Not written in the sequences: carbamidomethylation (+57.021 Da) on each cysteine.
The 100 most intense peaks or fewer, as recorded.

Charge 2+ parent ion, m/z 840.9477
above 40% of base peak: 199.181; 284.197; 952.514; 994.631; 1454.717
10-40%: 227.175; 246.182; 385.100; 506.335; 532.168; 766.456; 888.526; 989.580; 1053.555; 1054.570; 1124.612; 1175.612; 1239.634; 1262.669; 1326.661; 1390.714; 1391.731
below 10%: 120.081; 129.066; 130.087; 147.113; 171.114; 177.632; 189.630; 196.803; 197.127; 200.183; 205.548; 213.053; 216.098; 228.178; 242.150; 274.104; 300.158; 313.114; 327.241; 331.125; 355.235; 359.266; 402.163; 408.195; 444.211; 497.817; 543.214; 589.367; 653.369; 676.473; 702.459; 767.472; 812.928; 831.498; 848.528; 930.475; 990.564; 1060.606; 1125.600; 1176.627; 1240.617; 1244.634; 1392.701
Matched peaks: y(1) +K (147.113) | y(2) +V (246.182) | y(3) +L (359.266) | y(4) +F (506.335) | y(5) +M[Oxidation] (653.369) | y(6) +L (766.456) | y(8) +GE (952.514) | y(9) +T (1053.555) | y(10) +A (1124.612) | y(11) +D (1239.634) | y(12) +S (1326.661) | y(14) +GA (1454.717) | b(2) +II (227.175) | b(3) +G (284.197) | b(4) +A (355.235) | y(1)-NH3 (130.087) | y(6)-CH4SO (702.459) | y(7)-CH4SO (831.498) | y(8)-CH4SO (888.526) | y(10)-CH4SO (1060.606) | y(12)-CH4SO (1262.669) | a(2) (199.181) | a(4) (327.241) | int. GA (129.066) | int. IG (171.114) | int. GAS (216.098) | int. IGA (242.150) | int. ASD (274.104) | int. GEL (300.158) | int. GASD (331.125) | int. LM[Oxidation]F (408.195) | immonium F (120.081) | a(2) isotope (200.183) | b(2) isotope (228.178)
Sequence: IIGASDATGELM[Oxidation]FLVK (high)
Mods: oxidation on M12 | Molecular formula: C75H125N17O24S | Cleavages seen: 13 of 15 | Source protein: Chromobox protein homolog 5-like (LOC113501551, A0A7E5WD08) | Location: 136-151 | Protein's organism: Trichoplusia ni | Residues whose order the peaks leave open: G9-E10

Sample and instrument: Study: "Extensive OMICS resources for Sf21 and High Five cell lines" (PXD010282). The study covers Spodoptera frugiperda and Trichoplusia ni. Recorded for this sample: strain: High Five; material: cells; extract: tryptic peptides, high pH reversed-phase prefractionated; method: MaxQuant Andromeda peak list, HCD FTMS. The protease here was trypsin. The peak lists were processed by MaxQuant, which moves fragments of known charge to their 1+ m/z.